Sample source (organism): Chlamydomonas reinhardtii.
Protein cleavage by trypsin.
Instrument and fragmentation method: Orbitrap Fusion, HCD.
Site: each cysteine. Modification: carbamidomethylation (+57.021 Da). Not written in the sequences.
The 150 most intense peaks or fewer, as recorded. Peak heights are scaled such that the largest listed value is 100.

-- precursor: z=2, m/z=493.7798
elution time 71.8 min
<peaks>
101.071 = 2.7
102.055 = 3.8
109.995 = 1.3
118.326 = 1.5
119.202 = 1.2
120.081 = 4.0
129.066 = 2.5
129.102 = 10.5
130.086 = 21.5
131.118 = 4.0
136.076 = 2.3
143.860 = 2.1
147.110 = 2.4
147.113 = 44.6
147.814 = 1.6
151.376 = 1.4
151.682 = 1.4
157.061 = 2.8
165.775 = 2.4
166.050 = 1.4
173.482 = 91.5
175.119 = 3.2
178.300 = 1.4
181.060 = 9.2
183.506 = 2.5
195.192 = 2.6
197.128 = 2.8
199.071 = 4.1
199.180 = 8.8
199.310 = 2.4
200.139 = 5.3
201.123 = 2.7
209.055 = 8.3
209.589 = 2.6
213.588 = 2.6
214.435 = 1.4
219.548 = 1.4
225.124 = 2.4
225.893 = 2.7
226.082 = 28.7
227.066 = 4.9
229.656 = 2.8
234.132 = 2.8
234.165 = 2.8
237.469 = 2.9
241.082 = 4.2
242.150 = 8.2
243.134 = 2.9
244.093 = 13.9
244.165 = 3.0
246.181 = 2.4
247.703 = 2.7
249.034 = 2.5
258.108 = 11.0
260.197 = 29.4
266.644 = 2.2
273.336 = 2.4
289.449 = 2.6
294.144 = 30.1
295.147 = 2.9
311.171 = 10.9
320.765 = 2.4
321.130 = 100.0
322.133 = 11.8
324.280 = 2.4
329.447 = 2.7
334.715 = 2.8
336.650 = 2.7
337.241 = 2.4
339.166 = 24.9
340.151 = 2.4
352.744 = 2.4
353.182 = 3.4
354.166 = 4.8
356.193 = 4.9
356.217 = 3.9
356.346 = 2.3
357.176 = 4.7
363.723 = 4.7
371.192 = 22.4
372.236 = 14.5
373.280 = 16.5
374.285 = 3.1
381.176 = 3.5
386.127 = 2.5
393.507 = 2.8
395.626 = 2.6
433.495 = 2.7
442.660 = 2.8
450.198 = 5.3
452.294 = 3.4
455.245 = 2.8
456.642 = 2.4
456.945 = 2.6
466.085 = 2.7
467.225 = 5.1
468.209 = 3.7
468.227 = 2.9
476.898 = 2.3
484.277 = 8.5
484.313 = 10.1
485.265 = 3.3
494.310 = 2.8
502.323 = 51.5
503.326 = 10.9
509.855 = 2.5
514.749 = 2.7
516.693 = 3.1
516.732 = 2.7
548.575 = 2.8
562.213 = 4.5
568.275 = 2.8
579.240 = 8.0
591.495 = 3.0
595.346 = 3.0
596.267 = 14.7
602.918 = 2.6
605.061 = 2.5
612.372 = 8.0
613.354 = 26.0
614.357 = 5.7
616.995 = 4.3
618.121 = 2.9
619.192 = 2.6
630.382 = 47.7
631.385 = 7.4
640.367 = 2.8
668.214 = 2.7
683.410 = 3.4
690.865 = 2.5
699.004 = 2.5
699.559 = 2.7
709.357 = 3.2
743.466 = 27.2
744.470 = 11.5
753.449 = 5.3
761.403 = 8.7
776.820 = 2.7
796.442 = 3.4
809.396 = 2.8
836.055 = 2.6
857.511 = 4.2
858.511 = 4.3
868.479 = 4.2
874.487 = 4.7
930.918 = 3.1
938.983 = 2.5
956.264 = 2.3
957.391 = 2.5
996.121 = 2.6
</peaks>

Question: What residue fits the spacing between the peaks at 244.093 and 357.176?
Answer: Subtraction gives 113.083, which matches the residue mass of leucine or isoleucine (L/I) (113.084).

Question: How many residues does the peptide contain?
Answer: Residues: 8.

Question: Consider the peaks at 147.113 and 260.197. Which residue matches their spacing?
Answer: For a gap of 113.084, the match is leucine or isoleucine (L/I), with residue mass 113.084.

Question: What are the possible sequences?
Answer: ENLQELIK
Confidence: secure

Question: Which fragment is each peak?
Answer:
147.113	y(1)
260.197	y(2)
373.280	y(3)
502.323	y(4)
630.382	y(5)
743.466	y(6)
372.236	y(6)(2+)
857.511	y(7)
244.093	b(2)
357.176	b(3)
129.102	y(1)-18
130.086	y(1)-17
484.313	y(4)-18
612.372	y(5)-18
613.354	y(5)-17
363.723	y(6)-17(2+)
226.082	b(2)-18
227.066	b(2)-17
339.166	b(3)-18
340.151	b(3)-17
467.225	b(4)-18
468.209	b(4)-17
596.267	b(5)-18
709.357	b(6)-18
102.055	a(1)
485.265	precursor-17(2+)
225.124	int(EL-18)
242.150	int(LQ)
243.134	int(EL)
258.108	int(QE)
353.182	int(LQE-18)
356.193	int(NLQ)
356.217	int(ELI)
371.192	int(LQE)
484.277	int(LQEL)
101.071	imm Q
374.285	y(3) iso1
468.227	b(4)-18 iso1
503.326	y(4) iso1
614.357	y(5)-17 iso1
631.385	y(5) iso1
744.470	y(6) iso1
858.511	y(7) iso1

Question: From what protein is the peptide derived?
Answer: Alanine aminotransferase (Q42685), residues 278 to 285; the same sequence is also encoded elsewhere (other genes: 1).

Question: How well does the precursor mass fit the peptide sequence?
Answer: Using the theoretical m/z of 493.7795, one obtains an error of +0.6 ppm.

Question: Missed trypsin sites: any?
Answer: None present.

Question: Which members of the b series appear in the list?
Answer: b2 and b3.